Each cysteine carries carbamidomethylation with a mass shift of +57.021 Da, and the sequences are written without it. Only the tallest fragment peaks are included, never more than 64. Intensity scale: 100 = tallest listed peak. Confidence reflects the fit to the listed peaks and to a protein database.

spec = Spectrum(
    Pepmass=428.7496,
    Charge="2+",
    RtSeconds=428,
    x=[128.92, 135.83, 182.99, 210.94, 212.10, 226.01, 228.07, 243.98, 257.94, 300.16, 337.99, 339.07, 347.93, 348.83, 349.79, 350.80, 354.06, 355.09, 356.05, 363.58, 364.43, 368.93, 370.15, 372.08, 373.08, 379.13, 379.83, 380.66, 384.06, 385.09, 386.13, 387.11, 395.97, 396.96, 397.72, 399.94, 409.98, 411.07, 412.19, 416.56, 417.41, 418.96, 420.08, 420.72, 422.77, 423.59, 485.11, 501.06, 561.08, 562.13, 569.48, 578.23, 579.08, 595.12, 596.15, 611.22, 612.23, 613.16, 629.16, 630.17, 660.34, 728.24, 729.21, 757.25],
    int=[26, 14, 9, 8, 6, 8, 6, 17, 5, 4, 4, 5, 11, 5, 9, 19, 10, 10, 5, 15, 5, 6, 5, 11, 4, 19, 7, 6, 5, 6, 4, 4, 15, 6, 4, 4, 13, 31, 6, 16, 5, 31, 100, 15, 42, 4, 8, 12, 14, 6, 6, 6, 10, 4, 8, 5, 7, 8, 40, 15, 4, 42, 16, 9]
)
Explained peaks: 243.98 y2 +PK, 372.08 y3 +Q, 501.06 y4 +E, 629.16 y5 +Q, 728.24 y6 +V, 228.07 b2 +KV, 485.11 b4 +QE, 613.16 b5 +Q, 128.92 y1-H2O, 226.01 y2-H2O, 354.06 y3-H2O, 355.09 y3-NH3, 611.22 y5-H2O, 612.23 y5-NH3, 210.94 b2-NH3, 337.99 b3-H2O, 339.07 b3-NH3, 595.12 b5-H2O, 596.15 b5-NH3, 420.08 precursor-H2O^2, 630.17 y5 M+1, 729.21 y6 M+1
Sequences that fit:
1) KVQEQPK | 99%
Elemental formula: C37H65N11O12
Calculated mass: 855.4814 Da
Precursor mass error: +3.8 ppm
Explained intensity: 47%
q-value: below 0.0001
Precursor neutral mass: 855.485 Da
Order not fixed by the main ion series: P6-K7

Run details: The sample was sourced from Escherichia coli. Conditions of this sample: material: cells. Proteins were proteolysed with trypsin. Instrument: LTQ Orbitrap Elite; fragmentation: CID. MS2 resolution: low (0.5 m/z tolerance).